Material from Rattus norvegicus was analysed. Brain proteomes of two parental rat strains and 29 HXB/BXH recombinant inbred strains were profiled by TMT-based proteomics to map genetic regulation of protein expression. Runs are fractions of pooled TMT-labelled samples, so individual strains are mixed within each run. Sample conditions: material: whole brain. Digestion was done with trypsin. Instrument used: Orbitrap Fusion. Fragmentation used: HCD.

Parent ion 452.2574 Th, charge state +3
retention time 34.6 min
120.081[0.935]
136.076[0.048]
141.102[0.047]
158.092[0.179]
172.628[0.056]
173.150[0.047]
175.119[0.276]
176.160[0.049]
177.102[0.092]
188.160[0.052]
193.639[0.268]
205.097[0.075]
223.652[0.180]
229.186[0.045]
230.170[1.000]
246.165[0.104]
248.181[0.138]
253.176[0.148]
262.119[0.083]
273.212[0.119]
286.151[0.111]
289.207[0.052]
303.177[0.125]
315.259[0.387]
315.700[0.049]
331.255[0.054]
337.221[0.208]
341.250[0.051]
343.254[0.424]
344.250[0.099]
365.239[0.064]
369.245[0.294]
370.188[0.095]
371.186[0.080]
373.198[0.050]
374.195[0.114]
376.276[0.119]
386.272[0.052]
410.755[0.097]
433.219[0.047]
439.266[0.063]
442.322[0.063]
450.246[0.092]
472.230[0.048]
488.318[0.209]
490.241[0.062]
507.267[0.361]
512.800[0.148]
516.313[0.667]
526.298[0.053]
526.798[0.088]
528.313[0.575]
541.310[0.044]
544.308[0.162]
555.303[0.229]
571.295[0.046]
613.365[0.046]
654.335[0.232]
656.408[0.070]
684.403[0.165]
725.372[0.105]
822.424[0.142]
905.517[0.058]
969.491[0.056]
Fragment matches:
y_1: 175.119
y_3: 303.177
y_4: 450.246
y_5: 507.267
y_6: 654.335
y_7: 725.372
y_8: 822.424
y_9: 969.491
b_1: 386.272
b_1²⁺: 193.639
b_3²⁺: 315.700
b_6: 905.517
b_7²⁺: 526.798
b_8²⁺: 555.303
y_1-NH3: 158.092
y_3-NH3: 286.151
y_4-NH3: 433.219
y_5-NH3: 490.241
b_2-NH3: 516.313
b_3-NH3: 613.365
b_4-NH3: 684.403
internal FG-CO: 177.102
internal FG: 205.097
internal GFG: 262.119
Imm-F: 120.081
whole tag: 230.170
Assignment: [+229.1629]-RFPAFGFGAR (99%)
Modified residues: a TMT 6/10/11-plex tag on the N-terminus | Theoretical neutral mass: 1353.7509 Da | Precursor mass error: -0.4 ppm | Neutral mass: 1353.750 Da